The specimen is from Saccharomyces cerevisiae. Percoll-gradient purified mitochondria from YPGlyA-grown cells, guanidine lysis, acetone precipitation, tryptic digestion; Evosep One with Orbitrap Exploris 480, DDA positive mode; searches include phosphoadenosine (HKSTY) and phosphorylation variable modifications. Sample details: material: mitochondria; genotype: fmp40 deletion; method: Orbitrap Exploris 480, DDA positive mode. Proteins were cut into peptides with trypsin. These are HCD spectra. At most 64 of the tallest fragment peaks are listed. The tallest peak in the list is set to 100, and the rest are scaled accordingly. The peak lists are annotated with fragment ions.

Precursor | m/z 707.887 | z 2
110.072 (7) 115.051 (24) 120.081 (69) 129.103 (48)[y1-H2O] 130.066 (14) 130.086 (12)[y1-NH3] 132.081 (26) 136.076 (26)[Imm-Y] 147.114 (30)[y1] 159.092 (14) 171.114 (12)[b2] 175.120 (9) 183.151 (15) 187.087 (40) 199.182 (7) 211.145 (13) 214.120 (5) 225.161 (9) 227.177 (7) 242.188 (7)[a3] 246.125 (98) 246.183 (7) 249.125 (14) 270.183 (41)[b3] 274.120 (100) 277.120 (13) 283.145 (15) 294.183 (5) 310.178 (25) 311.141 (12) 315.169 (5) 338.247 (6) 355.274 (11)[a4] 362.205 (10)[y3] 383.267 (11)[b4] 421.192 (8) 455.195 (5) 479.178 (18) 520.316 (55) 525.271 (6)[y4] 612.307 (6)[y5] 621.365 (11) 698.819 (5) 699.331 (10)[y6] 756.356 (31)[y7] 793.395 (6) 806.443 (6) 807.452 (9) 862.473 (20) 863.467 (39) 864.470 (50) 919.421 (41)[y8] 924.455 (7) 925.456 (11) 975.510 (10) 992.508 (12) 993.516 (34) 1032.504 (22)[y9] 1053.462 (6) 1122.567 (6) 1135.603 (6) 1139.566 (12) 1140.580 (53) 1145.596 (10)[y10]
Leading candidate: LGVLLYGSSYTNK
Conf.: 0.99
Next best: none
Matched intensity: 26%; Cleavages seen: 10 of 12; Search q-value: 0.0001; Protein's organism: Saccharomyces cerevisiae; Order taken from the database: L1-G2, T11-N12
Another precursor seems to contribute: SWFEGGQTPIYK [z=2] - b2 = 274.120, y2 = 310.178, b3 = 421.192, y4 = 520.316, y5 = 621.365, y7 = 806.443, y8 = 863.467, y9 = 992.508